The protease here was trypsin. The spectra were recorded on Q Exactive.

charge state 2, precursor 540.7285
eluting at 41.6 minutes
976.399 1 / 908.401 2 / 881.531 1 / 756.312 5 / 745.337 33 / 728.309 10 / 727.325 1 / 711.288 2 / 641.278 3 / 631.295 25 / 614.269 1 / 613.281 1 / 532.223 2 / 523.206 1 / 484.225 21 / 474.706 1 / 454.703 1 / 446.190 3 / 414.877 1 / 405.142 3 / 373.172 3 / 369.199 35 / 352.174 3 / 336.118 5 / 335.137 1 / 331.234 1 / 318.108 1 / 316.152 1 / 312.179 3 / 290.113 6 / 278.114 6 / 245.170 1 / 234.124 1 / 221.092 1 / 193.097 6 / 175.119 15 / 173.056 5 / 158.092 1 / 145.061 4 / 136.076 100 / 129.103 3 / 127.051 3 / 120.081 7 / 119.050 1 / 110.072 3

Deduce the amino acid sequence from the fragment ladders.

The precursor at m/z 540.7285 with charge 2+ has a neutral mass of 1079.442 Da.

From a start of water plus a proton (19.018), the y ions read from the C-terminal end:
y1 175.119: +156.101 = R
y2 312.179: +137.060 = H
y3 369.199: +57.020 = G
y4 484.225: +115.026 = D
y5 631.295: +147.070 = F
y6 745.337: +114.042 = N
y7 908.401: +163.064 = Y
Subtract the last y ion from the whole peptide (MH+): 172.05 = a gap consistent with D + G

We read the b series from the N-terminus, starting from a proton (1.007):
b2 173.056: +172.049 = a gap consistent with D + G
b3 336.118: +163.062 = Y

These steps get as far as [172.049 Da]YNFDGHR, leaving the gaps open.

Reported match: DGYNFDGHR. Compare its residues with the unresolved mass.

DG weighs 172.048, for the gap of 172.049.
Peptide mass: 1079.442 Da (calculated).

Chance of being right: 0.99
Marked peaks:
175.119: y1
312.179: y2
369.199: y3
484.225: y4
631.295: y5
316.152: y5^2
745.337: y6
373.172: y6^2
908.401: y7
454.703: y7^2
173.056: b2
336.118: b3
158.092: y1-NH3
352.174: y3-NH3
613.281: y5-H2O
614.269: y5-NH3
727.325: y6-H2O
728.309: y6-NH3
446.190: y7-NH3^2
474.706: y8-NH3^2
318.108: b3-H2O
145.061: a2
193.097: internal GY-CO
221.092: internal GY
278.114: internal YN
335.137: internal GYN
110.072: imm(H)
120.081: imm(F)
136.076: imm(Y)